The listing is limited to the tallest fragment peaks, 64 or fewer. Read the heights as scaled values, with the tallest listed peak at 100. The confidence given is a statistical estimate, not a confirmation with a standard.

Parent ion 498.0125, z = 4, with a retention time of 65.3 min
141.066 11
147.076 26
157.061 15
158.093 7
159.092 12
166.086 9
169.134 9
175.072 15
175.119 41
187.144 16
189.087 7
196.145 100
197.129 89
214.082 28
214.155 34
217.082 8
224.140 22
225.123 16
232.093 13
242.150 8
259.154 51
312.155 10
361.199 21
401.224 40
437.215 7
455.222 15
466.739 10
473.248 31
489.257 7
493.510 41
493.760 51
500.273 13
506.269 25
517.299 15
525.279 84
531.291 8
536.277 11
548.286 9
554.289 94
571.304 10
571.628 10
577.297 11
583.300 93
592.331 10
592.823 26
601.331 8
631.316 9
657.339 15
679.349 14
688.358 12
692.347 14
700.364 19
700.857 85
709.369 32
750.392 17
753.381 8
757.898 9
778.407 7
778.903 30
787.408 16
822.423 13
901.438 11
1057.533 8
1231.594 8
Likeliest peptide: QLSSGVSEIRQTADRWR
Confidence in the match: very strong, 99%
Calculated monoisotopic mass: 1988.0188 Da | Matched intensity: 74% | Backbone bonds with an ion: 10 of 16 | Taxon: Equus caballus | Precursor neutral mass: 1988.021 Da | Order not fixed by the main ion series: Q1-L2, S7-E8, I9-R10, Q11-D14
Assignments:
554.289: y14+++
583.300: y15+++
700.857: y11-NH3++
525.279: y13+++
259.154: y3++
493.760: prec-NH3++++
493.510: prec-H2O++++
175.119: y1
401.224: y9+++
214.155: a2
709.369: y11++
473.248: y11+++
778.903: y13-NH3++
214.082: int. SSG-H2O
592.823: y9-NH3++
147.076: int. SS-CO
506.269: y12+++
224.140: b2-H2O
361.199: y2
700.364: y11-H2O++
750.392: y12-NH3++
225.123: b2-NH3
787.408: y13++
157.061: int. SS-H2O
657.339: y10-NH3++
517.299: y3
175.072: int. SS
455.222: b5-H2O
232.093: int. SSG
822.423: y14-NH3++
500.273: y3-NH3
159.092: imm W
536.277: y8-NH3++
592.331: y9-H2O++
312.155: b3-NH3
466.739: y7++
217.082: int. SE
242.150: b2
601.331: y9++
778.407: y13-H2O++
158.093: y1-NH3
189.087: int. SE-CO

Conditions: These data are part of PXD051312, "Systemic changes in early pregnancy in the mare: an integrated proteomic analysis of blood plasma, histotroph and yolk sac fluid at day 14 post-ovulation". Taxon: Equus caballus. Digestion of the proteins employed trypsin. Fragmentation technique: HCD.